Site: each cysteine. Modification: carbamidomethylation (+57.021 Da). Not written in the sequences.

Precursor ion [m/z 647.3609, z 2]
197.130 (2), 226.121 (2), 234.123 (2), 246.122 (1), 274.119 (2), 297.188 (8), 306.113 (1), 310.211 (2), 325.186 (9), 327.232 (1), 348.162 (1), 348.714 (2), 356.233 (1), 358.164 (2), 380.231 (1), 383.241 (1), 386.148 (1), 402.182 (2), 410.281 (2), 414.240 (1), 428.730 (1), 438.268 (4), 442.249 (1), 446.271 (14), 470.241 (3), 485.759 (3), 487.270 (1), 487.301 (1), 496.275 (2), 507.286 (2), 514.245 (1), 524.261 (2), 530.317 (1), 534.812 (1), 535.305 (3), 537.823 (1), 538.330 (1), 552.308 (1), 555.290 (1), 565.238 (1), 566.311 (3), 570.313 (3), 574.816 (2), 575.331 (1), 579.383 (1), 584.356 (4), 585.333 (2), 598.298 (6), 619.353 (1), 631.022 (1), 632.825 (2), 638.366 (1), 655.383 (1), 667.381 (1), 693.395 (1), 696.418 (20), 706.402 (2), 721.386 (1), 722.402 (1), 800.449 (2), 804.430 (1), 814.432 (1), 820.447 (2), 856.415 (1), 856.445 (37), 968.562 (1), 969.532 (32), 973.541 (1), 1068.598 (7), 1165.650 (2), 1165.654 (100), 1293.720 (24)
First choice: GAPVICIHGLTR
Assignment confidence: firm
Runners-up: none close
Modifications: only the fixed ones; Calculated monoisotopic mass: 1292.7023 Da; Matched intensity: 42%; Bond coverage: 6 of 11; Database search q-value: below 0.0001; Neutral mass: 1292.707 Da; Residues the ladder does not order: G1-A2, I7-H8, G9-R12
Explained peaks:
446.271	y4
696.418	y6
348.714	y6++
856.445	y7
428.730	y7++
969.532	y8
1068.598	y9
534.812	y9++
1165.650	y10
226.121	b3
325.186	b4
438.268	b5
598.298	b6
566.311	y5-NH3
574.816	y10-NH3++
310.211	int(PVI)
470.241	int(PVIC)
524.261	int(ICIH)

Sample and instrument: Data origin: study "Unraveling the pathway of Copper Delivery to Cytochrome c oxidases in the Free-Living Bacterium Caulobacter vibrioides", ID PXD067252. The analysed material came from Caulobacter vibrioides NA1000. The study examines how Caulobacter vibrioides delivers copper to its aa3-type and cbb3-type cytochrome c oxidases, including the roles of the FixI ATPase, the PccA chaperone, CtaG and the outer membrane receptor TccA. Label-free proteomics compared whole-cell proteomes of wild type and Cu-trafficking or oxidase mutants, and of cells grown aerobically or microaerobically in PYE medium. Sample conditions: strain: NA1000; material: whole cells. Enzyme used for proteolysis: trypsin. Spectra from timsTOF Pro.